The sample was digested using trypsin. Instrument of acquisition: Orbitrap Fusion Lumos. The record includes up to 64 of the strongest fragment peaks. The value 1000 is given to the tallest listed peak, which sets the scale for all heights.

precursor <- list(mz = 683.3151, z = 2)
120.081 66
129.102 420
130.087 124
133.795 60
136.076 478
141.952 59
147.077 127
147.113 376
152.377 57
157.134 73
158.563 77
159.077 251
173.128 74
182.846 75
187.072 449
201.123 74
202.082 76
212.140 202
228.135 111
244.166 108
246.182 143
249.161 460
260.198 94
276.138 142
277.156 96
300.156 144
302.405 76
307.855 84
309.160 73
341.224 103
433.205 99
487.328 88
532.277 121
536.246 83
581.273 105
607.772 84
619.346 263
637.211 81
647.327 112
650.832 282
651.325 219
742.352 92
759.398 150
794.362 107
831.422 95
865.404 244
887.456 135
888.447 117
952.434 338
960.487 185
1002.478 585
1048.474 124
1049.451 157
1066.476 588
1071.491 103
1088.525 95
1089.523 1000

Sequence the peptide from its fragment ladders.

Precursor m/z 683.3151, charge 2+, neutral mass 1364.616 Da.

y ladder (C-terminus first), start = water + proton (19.018):
y1 147.113: +128.095 = K
y2 260.198: +113.085 = L/I
y? 647.327: +387.129 = an open gap
y? 794.362: +147.035 = M(+15.99)
y? 865.404: +71.042 = A
y? 952.434: +87.030 = S
y? 1066.476: +114.042 = N
Remainder from the last y ion to MH+: 299.15 = a gap that may be L/I + W (this step gives no order)

b fragments, read from the N-terminus, starting with one proton (1.007):
b? 187.072: +186.065 = a gap that may be W, or A + D, or E + G (this step gives no order)
b? 300.156: +113.084 = L/I

Putting the steps together: [186.065 Da]LNSAM(+15.99)[387.129 Da]LK. This is not a full sequence. Leu and Ile weigh the same, so both are written L.

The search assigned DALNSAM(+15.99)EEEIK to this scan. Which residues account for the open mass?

DA weighs 186.064, for the gap of 186.065.
EEE weighs 387.128, for the gap of 387.129.
The peptide's calculated mass is 1364.613 Da.

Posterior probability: 99%
Fragment ions:
- 1066.476: y9+
- 1002.478: y9-CH4SO+
- 187.072: b2+
- 129.102: y1-H2O+
- 147.113: y1+
- 952.434: y8+
- 159.077: a2+
- 865.404: y7+
- 1049.451: y9-NH3+
- 300.156: b3+
- 1048.474: y9-H2O+
- 130.087: y1-NH3+
- 647.327: y5+
- 794.362: y6+
- 581.273: y10-H2O++
- 433.205: y7++
- 260.198: y2+